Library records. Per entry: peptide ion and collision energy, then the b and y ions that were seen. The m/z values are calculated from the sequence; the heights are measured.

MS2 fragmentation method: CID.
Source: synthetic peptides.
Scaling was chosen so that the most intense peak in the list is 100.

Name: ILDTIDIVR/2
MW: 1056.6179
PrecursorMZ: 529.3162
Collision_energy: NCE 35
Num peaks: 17
175.12 2 y1+
227.18 23 b2+
274.19 4 y2+
342.20 9 b3+
387.27 4 y3+
416.23 1 y7++
443.25 10 b4+
472.77 3 y8++
502.30 33 y4+
556.33 12 b5+
615.38 14 y5+
671.36 3 b6+
716.43 15 y6+
784.45 2 b7+
831.46 100 y7+
883.51 3 b8+
944.54 6 y8+

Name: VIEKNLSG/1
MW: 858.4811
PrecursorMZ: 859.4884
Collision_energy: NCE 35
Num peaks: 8
342.20 5 b3+
470.30 12 b4+
518.29 20 y5+
584.34 25 b5+
647.34 24 y6+
697.42 100 b6+
760.42 2 y7+
784.46 51 b7+

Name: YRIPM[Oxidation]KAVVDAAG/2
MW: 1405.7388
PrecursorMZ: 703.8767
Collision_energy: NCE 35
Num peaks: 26
320.17 38 b2+
432.21 8 y5+
433.26 46 b3+
438.74 8 b7++
439.23 5 y9++
487.75 5 y10++
488.28 16 b8++
530.31 5 b4+
531.28 16 y6+
537.81 35 b9++
544.29 5 y11++
595.32 100 b10++
602.31 5 y7+
622.34 22 y12++
630.84 43 b11++
666.36 73 b12++
677.34 32 b5+
730.41 5 y8+
805.44 19 b6+
876.48 27 b7+
877.44 11 y9+
974.50 11 y10+
975.54 46 b8+
1074.61 24 b9+
1087.58 5 y11+
1189.64 5 b10+

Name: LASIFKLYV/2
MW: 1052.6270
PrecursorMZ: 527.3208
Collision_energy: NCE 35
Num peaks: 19
185.13 27 b2+
272.16 8 b3+
281.15 15 y2+
385.24 12 b4+
387.25 2 b7++
391.74 8 y6++
394.23 4 y3+
435.26 12 y7++
468.78 22 b8++
470.78 8 y8++
522.33 3 y4+
532.31 2 b5+
660.41 8 b6+
669.40 78 y5+
773.49 29 b7+
782.48 16 y6+
869.51 100 y7+
936.56 54 b8+
940.55 5 y8+

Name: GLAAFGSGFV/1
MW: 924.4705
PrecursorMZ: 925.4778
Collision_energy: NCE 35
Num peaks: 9
460.26 12 b5+
466.23 7 y5+
517.28 7 b6+
604.31 12 b7+
613.30 43 y6+
661.33 14 b8+
684.34 16 y7+
755.37 7 y8+
808.40 100 b9+

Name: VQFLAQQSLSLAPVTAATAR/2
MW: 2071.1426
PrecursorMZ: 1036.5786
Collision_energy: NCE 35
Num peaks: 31
347.20 2 y3+
375.20 2 b3+
418.24 3 y4+
489.28 3 y5+
559.32 2 b5+
590.33 7 y6+
687.38 2 b6+
689.39 1 y7+
786.45 100 y8+
815.44 5 b7+
849.48 1 y17++
857.48 85 y9+
902.47 5 b8+
923.02 6 y18++
970.57 19 y10+
1015.56 16 b9+
1057.60 35 y11+
1102.59 5 b10+
1170.68 11 y12+
1215.67 17 b11+
1257.72 14 y13+
1286.71 32 b12+
1385.77 8 y14+
1482.83 3 b14+
1513.83 6 y15+
1584.87 4 y16+
1654.92 2 b16+
1697.95 1 y17+
1725.95 2 b17+
1827.00 1 b18+
1898.04 1 b19+

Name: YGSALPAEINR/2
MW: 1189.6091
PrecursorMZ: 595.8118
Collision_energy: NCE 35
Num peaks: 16
289.16 2 y2+
308.12 2 b3+
350.19 2 y6++
379.16 3 b4+
402.25 2 y3+
492.25 28 b5+
514.28 3 y10++
531.29 4 y4+
602.33 1 y5+
699.38 100 y6+
789.38 2 b8+
812.46 9 y7+
883.50 3 y8+
902.46 2 b9+
970.53 1 y9+
1016.50 2 b10+

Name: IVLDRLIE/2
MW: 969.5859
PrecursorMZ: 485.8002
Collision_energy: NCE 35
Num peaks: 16
148.06 8 y1+
213.16 31 b2+
261.14 5 y2+
326.24 3 b3+
355.73 7 b6++
379.72 4 y6++
412.27 15 b7++
429.26 3 y7++
441.27 2 b4+
530.33 2 y4+
597.37 2 b5+
645.36 12 y5+
710.46 16 b6+
758.44 100 y6+
823.54 36 b7+
857.51 3 y7+

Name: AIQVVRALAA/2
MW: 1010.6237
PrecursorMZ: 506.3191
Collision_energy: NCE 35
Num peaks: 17
161.09 9 y2+
185.13 3 b2+
313.19 5 b3+
345.21 11 y4+
369.73 4 b7++
412.26 19 b4+
414.26 16 y8++
426.28 22 b8++
461.80 100 b9++
470.80 1 y9++
501.31 3 y5+
600.38 6 y6+
667.42 5 b6+
699.45 13 y7+
738.46 7 b7+
827.51 17 y8+
851.55 51 b8+